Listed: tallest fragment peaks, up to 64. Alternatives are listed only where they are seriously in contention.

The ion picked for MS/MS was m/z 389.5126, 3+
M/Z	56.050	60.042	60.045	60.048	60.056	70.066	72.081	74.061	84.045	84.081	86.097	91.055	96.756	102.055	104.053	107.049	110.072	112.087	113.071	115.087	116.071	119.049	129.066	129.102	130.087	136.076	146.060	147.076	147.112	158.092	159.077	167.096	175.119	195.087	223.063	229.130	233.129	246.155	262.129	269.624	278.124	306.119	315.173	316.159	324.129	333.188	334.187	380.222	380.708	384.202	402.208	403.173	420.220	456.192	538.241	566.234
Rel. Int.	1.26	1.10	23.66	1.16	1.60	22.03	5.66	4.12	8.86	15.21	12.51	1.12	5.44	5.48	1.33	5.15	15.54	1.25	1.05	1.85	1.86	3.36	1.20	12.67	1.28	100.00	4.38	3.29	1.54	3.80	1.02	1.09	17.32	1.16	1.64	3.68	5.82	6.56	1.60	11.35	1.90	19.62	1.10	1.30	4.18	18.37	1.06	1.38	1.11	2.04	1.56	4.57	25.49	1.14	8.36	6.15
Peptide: EGHPYYSSAR
Match confidence: almost certain, 99%
Modifications: none; Monoisotopic mass: 1165.5152 Da; Precursor mass error: +0.6 ppm; Share of listed intensity explained: 70%; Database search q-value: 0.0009; Protein: methylcrotonoyl-CoA carboxylase (TRIADDRAFT_37004, B3RHY6); Order taken from the database: E1-H3, P4-Y6
Fragment matches: y1 175.119, y2 246.155, y3 333.188, y3++ 167.096, y4 420.220, b3 324.129, y1-NH3 158.092, y2-NH3 229.130, y3-H2O 315.173, y3-NH3 316.159, y4-H2O 402.208, b3-H2O 306.119, b4-H2O 403.173, b5-H2O 566.234, a1 102.055, a2 159.077, internal GH 195.087, Imm-S 60.045, Imm-P 70.066, Imm-E-H2O 84.045, Imm-H 110.072, Imm-R-NH3 112.087, Imm-Y 136.076

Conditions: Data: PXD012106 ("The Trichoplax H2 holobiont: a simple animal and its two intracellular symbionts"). Sample organism: Trichoplax sp. H2. Sample conditions: material: whole animals. Peptides were generated by digestion with trypsin. Fragmentation was carried out by HCD, with Q Exactive as the instrument.